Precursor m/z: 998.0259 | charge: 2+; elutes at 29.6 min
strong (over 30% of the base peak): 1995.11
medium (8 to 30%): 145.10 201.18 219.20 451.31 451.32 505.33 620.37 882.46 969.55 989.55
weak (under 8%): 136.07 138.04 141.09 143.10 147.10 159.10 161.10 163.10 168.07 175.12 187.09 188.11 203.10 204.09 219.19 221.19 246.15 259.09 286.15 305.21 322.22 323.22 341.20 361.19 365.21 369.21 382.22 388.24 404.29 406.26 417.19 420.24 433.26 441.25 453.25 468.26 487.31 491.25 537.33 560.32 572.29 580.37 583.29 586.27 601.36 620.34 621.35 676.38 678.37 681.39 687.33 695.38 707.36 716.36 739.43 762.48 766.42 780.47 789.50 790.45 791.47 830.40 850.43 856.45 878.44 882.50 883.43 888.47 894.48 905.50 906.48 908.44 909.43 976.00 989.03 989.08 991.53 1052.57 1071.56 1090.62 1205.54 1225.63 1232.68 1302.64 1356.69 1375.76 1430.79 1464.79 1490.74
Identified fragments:
m/z 451.32: y1 +K[iTRAQ8plex]
m/z 580.37: y2 +E
m/z 780.47: y4 +VT
m/z 1090.62: y6 +FY
m/z 1375.76: y9 +GID
m/z 406.26: b1 +[iTRAQ8plex]-T
m/z 505.33: b2 +V
m/z 620.37: b3 +D
m/z 790.45: b5 +GI
m/z 905.50: b6 +D
m/z 1052.57: b7 +F
m/z 762.48: y4-18
m/z 487.31: b2-18
m/z 989.03: p-18^2
m/z 989.55: p-17^2
m/z 1995.11: p
Best match: [iTRAQ8plex]-TVDGIDFYVTEK[iTRAQ8plex] [fairly confident, 90%]
PTMs: an iTRAQ 8-plex tag on the N-terminus and an iTRAQ 8-plex tag on K12
Intensity explained: 34%
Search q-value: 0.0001
Protein's organism: Arachis hypogaea
Measured neutral mass: 1994.037 Da
Residues the ladder does not order: G4-I5, V9-T10

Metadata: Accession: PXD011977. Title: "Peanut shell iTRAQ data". The sample is from Arachis hypogaea. Sample details: run type: fraction series; material: shell; extract: high-pH reversed-phase peptide fraction; itraq channels: mixed treatment conditions. Digestion of the proteins employed trypsin. For these measurements the instrument was TripleTOF 5600.